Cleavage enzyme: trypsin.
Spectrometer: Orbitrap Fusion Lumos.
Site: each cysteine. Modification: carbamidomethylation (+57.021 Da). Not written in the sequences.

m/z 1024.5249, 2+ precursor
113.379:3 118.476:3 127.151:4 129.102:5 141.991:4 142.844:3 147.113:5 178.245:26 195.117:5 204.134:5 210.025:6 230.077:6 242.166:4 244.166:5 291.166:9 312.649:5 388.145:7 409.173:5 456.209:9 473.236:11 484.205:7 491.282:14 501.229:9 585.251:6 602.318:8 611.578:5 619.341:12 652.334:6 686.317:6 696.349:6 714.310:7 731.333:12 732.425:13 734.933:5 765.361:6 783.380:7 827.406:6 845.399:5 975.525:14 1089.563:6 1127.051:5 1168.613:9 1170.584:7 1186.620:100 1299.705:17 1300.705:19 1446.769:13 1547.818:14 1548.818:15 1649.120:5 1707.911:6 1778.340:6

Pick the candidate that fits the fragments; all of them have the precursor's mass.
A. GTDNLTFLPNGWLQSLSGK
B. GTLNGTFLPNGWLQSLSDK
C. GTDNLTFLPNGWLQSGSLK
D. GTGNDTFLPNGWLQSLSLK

A.

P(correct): 0.99
Fragment ions: {"1186.620": "y11+", "1300.705": "y12+ isotope", "1299.705": "y12+", "1548.818": "y14+ isotope", "491.282": "y5+", "975.525": "y9+", "1547.818": "y14+", "732.425": "y7+", "1446.769": "y13+", "619.341": "y6+", "731.333": "b7-H2O+", "473.236": "a5+", "291.166": "y3+", "501.229": "b5+", "1168.613": "y11-H2O+", "602.318": "y6-NH3+", "388.145": "b4+", "484.205": "b5-NH3+", "696.349": "PNGWLQ internal", "585.251": "b6-NH3+", "1089.563": "y10+", "230.077": "DN internal", "204.134": "y2+", "845.399": "b8-NH3+", "147.113": "y1+", "129.102": "y1-H2O+"}